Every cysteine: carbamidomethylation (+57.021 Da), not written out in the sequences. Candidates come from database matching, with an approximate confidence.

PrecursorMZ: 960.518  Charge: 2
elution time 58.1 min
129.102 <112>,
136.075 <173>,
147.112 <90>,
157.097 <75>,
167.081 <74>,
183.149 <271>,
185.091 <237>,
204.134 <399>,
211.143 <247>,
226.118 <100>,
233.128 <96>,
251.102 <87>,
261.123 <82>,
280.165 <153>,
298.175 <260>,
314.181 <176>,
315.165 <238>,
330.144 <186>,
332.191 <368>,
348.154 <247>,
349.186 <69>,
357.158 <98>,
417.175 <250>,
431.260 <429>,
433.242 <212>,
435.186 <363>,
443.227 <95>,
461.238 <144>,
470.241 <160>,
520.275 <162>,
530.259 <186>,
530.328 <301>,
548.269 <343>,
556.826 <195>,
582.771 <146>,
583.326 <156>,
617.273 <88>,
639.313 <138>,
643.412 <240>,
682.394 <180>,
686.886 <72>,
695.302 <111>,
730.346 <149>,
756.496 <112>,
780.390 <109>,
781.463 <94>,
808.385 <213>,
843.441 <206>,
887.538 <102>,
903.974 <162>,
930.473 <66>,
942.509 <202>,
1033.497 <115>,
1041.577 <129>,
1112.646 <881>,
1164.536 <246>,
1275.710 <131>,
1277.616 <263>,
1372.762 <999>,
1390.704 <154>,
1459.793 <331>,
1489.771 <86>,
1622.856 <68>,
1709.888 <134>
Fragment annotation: {"147.112": "y1", "204.134": "y2", "332.191": "y3", "431.260": "y4", "530.328": "y5", "643.412": "y6", "756.496": "y7", "887.538": "y8", "1112.646": "y10", "556.826": "y10++", "1275.710": "y11", "1372.762": "y12", "686.886": "y12++", "1459.793": "y13", "1622.856": "y14", "1709.888": "y15", "903.974": "y16++", "211.143": "b2", "298.175": "b3", "461.238": "b4", "548.269": "b5", "808.385": "b7", "1033.497": "b9", "1164.536": "b10", "1277.616": "b11", "1390.704": "b12", "1489.771": "b13", "129.102": "y1-H2O", "314.181": "y3-H2O", "315.165": "y3-NH3", "280.165": "b3-H2O", "443.227": "b4-H2O", "530.259": "b5-H2O", "183.149": "a2", "433.242": "a4", "520.275": "a5", "780.390": "a7", "157.097": "int PS-CO", "167.081": "int PS-H2O", "185.091": "int PS", "226.118": "int PQ", "233.128": "int PY-CO", "251.102": "int SY", "261.123": "int PY", "330.144": "int PSY-H2O", "348.154": "int PSY", "357.158": "int PQM", "435.186": "int PSYS", "470.241": "int PQMI", "583.326": "int PQMII", "617.273": "int PYPQM", "682.394": "int PQMIIV", "695.302": "int PSYSPY", "136.075": "Imm-Y"}
Possible sequences: {"LPSYSPYPQMIIVVQGK": "99%"}
Matched intensity: 89%

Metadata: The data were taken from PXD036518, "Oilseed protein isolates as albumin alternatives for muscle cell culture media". Conditions of this sample: organism: Glycine max; material: soybean protein isolate; extract: alkaline extraction, acid precipitation, soluble at pH 7.2, ultrafiltration 3 kDa. Peptides were generated by digestion with trypsin. Spectra were acquired by HCD fragmentation; the instrument was Orbitrap Exploris 480.